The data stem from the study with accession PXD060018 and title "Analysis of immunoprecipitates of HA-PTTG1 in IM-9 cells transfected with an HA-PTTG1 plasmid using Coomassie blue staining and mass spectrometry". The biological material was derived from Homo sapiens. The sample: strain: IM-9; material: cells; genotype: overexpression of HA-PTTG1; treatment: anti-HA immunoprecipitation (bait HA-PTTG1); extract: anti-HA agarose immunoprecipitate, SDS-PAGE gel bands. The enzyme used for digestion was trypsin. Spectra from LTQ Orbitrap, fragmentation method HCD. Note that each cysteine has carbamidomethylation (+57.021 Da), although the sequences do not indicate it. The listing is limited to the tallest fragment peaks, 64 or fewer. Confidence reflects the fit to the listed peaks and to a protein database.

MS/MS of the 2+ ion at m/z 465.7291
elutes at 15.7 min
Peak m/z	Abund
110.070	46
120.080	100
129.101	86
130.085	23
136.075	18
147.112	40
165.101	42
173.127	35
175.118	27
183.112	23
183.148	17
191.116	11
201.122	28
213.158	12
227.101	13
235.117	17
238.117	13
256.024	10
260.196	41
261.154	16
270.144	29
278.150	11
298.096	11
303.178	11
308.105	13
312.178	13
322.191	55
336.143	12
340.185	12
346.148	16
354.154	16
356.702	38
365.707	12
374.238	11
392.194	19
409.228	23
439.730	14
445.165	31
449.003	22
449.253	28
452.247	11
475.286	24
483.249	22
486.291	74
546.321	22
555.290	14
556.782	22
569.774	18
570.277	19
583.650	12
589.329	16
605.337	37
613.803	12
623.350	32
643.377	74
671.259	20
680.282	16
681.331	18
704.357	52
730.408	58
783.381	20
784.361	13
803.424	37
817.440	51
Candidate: FCHPELK (very strong, 99%)
Precursor error: +0.8 ppm
Intensity explained: 36%
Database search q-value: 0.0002
From protein: Collagen alpha-1(III) chain (COL3A1, P02461)
Residues: 1267-1273
Organism: Homo sapiens
Precursor neutral mass: 929.444 Da
Ions assigned: 110.07 is H immonium; 120.08 is F immonium; 129.10 is y1-H2O; 130.09 is y1-NH3; 147.11 is y1; 260.20 is y2; 308.11 is b2; 312.18 is y5(2+); 340.19 is PEL internal; 392.19 is y6(2+); 445.17 is b3; 486.29 is y4; 605.34 is y5-H2O; 623.35 is y5; 671.26 is b5; 783.38 is y6